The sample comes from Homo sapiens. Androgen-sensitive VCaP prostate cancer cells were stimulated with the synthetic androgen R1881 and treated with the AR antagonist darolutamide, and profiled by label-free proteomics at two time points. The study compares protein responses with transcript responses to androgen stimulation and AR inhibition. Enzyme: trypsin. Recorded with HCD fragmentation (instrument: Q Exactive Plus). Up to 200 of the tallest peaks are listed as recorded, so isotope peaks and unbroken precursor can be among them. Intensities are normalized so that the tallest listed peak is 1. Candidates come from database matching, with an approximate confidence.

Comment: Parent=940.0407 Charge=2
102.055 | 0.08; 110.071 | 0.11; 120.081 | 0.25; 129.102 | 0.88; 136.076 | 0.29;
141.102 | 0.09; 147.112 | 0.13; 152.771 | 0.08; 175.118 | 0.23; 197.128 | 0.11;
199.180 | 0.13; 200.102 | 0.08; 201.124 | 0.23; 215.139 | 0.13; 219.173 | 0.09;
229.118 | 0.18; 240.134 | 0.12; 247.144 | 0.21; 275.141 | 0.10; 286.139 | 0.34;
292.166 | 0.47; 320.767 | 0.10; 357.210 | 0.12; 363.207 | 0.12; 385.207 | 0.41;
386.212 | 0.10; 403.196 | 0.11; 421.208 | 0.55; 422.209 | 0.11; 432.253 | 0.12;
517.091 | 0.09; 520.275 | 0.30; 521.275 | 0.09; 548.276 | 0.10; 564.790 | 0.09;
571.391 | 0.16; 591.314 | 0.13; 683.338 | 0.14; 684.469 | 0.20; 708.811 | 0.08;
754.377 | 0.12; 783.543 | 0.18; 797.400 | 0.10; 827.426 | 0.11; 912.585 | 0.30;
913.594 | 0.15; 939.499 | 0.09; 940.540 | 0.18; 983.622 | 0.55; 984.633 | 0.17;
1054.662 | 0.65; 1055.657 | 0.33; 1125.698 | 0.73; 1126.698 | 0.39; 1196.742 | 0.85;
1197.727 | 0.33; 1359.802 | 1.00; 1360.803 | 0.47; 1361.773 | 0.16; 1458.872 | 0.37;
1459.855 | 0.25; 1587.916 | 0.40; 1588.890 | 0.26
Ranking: {"YKEVYAAAAEVLGLILR": 0.99}
Mods: none; Precursor error: +2.9 ppm; Bonds covered: 12 of 16; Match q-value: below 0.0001; Organism: Homo sapiens; Neutral mass: 1878.067 Da
Annotated peaks: immonium E = 102.055, immonium Y = 136.076, y1 = 175.118, internal EV-CO = 201.124, internal EV = 229.118, b2-NH3 = 275.141, b2 = 292.166, internal KEV = 357.210, b3-H2O = 403.196, b3 = 421.208, b3 M+1 = 422.209, b4 = 520.275, b4 M+1 = 521.275, y5 = 571.391, b5 = 683.338, y6 = 684.469, b6 = 754.377, y7 = 783.543, y8 = 912.585, y8 M+1 = 913.594, y9 = 983.622, y9 M+1 = 984.633, y10 = 1054.662, y10 M+1 = 1055.657, y11 = 1125.698, y11 M+1 = 1126.698, y12 = 1196.742, y13 = 1359.802, y13 M+1 = 1360.803, y14 = 1458.872, y15 = 1587.916